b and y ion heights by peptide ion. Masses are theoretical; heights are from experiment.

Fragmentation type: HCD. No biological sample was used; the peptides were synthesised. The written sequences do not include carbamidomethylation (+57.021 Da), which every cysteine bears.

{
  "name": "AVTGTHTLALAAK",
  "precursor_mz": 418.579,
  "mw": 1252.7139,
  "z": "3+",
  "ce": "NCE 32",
  "peaks": {"145.0972": [1, "y3++"], "147.1128": [100, "y1"], "171.1128": [90, "b2"], "201.6392": [1, "y4++"], "218.1499": [93, "y2"], "272.1605": [4, "b3"], "289.1870": [53, "y3"], "293.6998": [1, "y6++"], "344.2236": [1, "y7++"], "402.2711": [22, "y4"], "412.7531": [73, "y8++"], "430.2296": [1, "b5"], "463.2769": [17, "y9++"], "473.3082": [27, "y5"], "491.7876": [26, "y10++"], "542.3115": [66, "y11++"], "567.2885": [2, "b6"], "586.3923": [26, "y6"], "591.8457": [3, "y12++"], "668.3362": [1, "b7"], "687.4399": [45, "y7"], "781.4203": [2, "b8"], "824.4988": [14, "y8"], "852.4574": [1, "b9"], "925.5466": [3, "y9"], "965.5414": [1, "b10"], "982.5680": [2, "y10"], "1083.6157": [1, "y11"]}
}

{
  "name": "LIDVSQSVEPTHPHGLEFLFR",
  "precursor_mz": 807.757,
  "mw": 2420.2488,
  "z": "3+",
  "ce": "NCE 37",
  "peaks": {"175.1190": [18, "y1"], "227.1754": [39, "b2"], "322.1874": [6, "y2"], "342.2024": [84, "b3"], "356.1949": [3, "y5++"], "435.2714": [3, "y3"], "441.2708": [3, "b4"], "509.7771": [12, "y8++"], "528.3028": [2, "b5"], "558.3035": [7, "y9++"], "582.3398": [13, "y4"], "626.8329": [5, "y10++"], "677.3568": [3, "y11++"], "711.3824": [6, "y5"], "725.8831": [25, "y12++"], "790.4044": [2, "y13++"], "824.4665": [4, "y6"], "839.9387": [4, "y14++"], "881.4880": [24, "y7"], "883.4547": [10, "y15++"], "947.4839": [2, "y16++"], "990.9999": [5, "y17++"], "1018.5469": [15, "y8"], "1040.5342": [1, "y18++"], "1098.0476": [3, "y19++"], "1115.5996": [100, "y9"], "1252.6586": [7, "y10"], "1353.7062": [4, "y11"], "1450.7590": [28, "y12"], "1579.8016": [6, "y13"], "1678.8700": [1, "y14"], "1765.9020": [1, "y15"]}
}

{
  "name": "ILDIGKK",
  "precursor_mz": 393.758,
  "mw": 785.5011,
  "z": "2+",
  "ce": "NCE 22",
  "peaks": {"147.1128": [4, "y1"], "227.1754": [26, "b2"], "275.2078": [1, "y2"], "332.2292": [6, "y3"], "337.2158": [6, "y6++"], "342.2024": [9, "b3"], "445.3133": [13, "y4"], "455.2864": [1, "b4"], "560.3402": [100, "y5"], "673.4243": [50, "y6"]}
}

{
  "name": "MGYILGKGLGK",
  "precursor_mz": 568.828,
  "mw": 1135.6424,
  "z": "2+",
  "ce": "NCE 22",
  "peaks": {"147.1128": [6, "y1"], "189.0692": [12, "b2"], "204.1343": [19, "y2"], "317.2183": [2, "y3"], "336.7238": [1, "y7++"], "352.1326": [74, "b3"], "374.2398": [16, "y4"], "393.2658": [9, "y8++"], "465.2166": [39, "b4"], "474.7975": [43, "y9++"], "502.3347": [6, "y5"], "503.3082": [44, "y10++"], "559.3562": [100, "y6"], "578.3007": [26, "b5"], "635.3221": [3, "b6"], "672.4403": [87, "y7"], "763.4171": [4, "b7"], "785.5244": [39, "y8"], "820.4386": [2, "b8"], "933.5226": [12, "b9"], "948.5877": [7, "y9"], "990.5441": [6, "b10"], "1005.6091": [13, "y10"]}
}

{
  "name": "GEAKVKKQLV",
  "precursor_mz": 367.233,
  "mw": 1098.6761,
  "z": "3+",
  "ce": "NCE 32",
  "peaks": {"118.0863": [88, "y1"], "187.0713": [100, "b2"], "231.1703": [35, "y2"], "357.7473": [15, "y6++"], "359.2289": [12, "y3"], "386.2034": [9, "b4"], "421.7947": [41, "y7++"], "435.2638": [14, "b8++"], "457.3133": [98, "y8++"], "485.2718": [21, "b5"], "487.3239": [59, "y4"], "491.8058": [8, "b9++"], "521.8346": [9, "y9++"], "615.4188": [81, "y5"], "714.4872": [84, "y6"]}
}

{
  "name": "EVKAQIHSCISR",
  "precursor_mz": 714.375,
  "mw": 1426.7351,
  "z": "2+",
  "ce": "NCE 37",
  "peaks": {"175.1190": [38, "y1"], "262.1510": [11, "y2"], "380.1819": [13, "y6++"], "428.2504": [17, "b4"], "536.2719": [17, "y9++"], "600.3193": [44, "y10++"], "622.2977": [56, "y5"], "759.3566": [100, "y6"], "872.4407": [57, "y7"], "1000.4993": [48, "y8"], "1071.5364": [86, "y9"], "1199.6313": [15, "y10"]}
}